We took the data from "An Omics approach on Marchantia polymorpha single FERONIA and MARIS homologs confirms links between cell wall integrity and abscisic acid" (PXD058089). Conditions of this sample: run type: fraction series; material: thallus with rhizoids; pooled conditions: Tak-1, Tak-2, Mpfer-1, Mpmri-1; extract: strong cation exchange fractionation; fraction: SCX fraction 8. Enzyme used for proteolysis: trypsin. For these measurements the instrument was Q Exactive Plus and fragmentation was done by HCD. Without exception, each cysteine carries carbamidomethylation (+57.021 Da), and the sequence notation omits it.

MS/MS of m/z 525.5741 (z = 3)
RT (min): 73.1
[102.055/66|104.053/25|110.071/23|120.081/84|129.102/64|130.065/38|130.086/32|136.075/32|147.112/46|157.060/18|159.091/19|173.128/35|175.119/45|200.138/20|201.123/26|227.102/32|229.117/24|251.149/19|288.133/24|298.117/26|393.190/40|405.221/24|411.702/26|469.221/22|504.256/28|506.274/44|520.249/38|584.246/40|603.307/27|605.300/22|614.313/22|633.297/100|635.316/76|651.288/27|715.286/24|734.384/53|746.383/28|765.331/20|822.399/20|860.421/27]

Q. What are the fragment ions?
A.
- y1 +R, 175.119
- y3 +M(ox)F, 469.221
- y4 +D, 584.246
- y5 +M, 715.286
- b4, 504.256
- b5 +E, 633.297
- b6 +L, 746.383
- b7 +N, 860.421
- y3-CH4SO, 405.221
- y4-CH4SO, 520.249
- y5-CH4SO, 651.288
- y6-CH4SO, 765.331
- a5, 605.300
- immonium E, 102.055
- immonium M, 104.053
- immonium F, 120.081

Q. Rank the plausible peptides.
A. ARFEELNMDM(ox)FR (high)